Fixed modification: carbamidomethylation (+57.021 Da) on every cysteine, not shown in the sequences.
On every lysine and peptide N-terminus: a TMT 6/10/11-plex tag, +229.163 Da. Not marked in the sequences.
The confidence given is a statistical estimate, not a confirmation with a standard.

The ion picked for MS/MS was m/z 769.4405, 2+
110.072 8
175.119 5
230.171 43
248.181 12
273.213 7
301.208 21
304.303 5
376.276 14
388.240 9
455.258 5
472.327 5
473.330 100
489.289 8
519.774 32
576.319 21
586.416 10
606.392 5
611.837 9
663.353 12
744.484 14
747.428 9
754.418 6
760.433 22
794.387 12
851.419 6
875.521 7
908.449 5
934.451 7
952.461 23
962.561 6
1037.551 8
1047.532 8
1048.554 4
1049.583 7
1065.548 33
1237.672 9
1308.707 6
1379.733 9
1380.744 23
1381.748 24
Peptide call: ASTSSMGTLPK
Est. probability: 0.99
PTMs: only the fixed ones
Molecular formula: C60[13C]8H118N14[15N]2O21S
Precursor mass error: +5.0 ppm
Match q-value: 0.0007
Source protein: Hydroxymethylglutaryl-CoA lyase, mitochondrial (Hmgcl, P97519)
Residues: 21-31
Species: Rattus norvegicus
Precursor neutral mass: 1536.866 Da
Peptide ends: one end was not made by the enzyme
Stretches of unproven order: none
Marked peaks: {"376.276": "y1+", "473.330": "y2+", "586.416": "y3+", "744.484": "y5+", "875.521": "y6+", "962.561": "y7+", "1049.583": "y8+", "1237.672": "y10+", "301.208": "b1+", "388.240": "b2+", "489.289": "b3+", "576.319": "b4+", "663.353": "b5+", "794.387": "b6+", "851.419": "b7+", "952.461": "b8+", "1065.548": "b9+", "934.451": "b8-H2O+", "1047.532": "b9-H2O+", "273.213": "a1+", "1037.551": "a9+", "760.433": "p-H2O++", "230.171": "intact tag"}

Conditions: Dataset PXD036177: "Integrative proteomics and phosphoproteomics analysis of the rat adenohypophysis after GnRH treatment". Species sampled: Rattus norvegicus. The sample: material: adenohypophysis; multiplexed conditions: negative control and GnRH (gonadorelin) treated. Enzyme used for proteolysis: trypsin. Data were collected with HCD fragmentation on Q Exactive HF.